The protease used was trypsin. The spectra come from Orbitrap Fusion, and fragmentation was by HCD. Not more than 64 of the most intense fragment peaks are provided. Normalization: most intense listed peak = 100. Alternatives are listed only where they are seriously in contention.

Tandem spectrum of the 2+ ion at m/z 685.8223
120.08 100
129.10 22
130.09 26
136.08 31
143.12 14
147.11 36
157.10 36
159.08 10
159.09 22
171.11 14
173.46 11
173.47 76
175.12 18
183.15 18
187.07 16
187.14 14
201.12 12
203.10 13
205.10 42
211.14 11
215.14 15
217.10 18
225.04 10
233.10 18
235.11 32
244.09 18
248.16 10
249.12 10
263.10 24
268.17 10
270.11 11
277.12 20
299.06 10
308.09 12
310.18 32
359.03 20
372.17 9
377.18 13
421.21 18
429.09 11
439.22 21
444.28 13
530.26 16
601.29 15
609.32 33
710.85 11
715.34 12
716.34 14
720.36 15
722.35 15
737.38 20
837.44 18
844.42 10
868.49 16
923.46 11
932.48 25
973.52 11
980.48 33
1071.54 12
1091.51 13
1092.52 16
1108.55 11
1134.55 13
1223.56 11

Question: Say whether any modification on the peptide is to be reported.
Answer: No modification to report.

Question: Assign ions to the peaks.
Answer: 147.11 = y1 +K, 310.18 = y2 +Y, 439.22 = y3 +E, 609.32 = y5 +GI, 737.38 = y6 +Q, 923.46 = y7 +W, 980.48 = y8 +G, 1108.55 = y9 +Q, 1223.56 = y10 +D, 263.10 = b2 +FD, 129.10 = y1-H2O, 130.09 = y1-NH3, 421.21 = y3-H2O, 720.36 = y6-NH3, 1091.51 = y9-NH3, 235.11 = a2, 372.17 = internal QGW, 120.08 = Imm-F, 136.08 = Imm-Y, 159.09 = Imm-W, 1092.52 = y9-NH3 13C

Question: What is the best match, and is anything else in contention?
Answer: FDQGWQGIEYK
How sure: confident, 99%

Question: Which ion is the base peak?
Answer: m/z 120.08 is assigned as Imm-F, that is, the immonium ion of phenylalanine.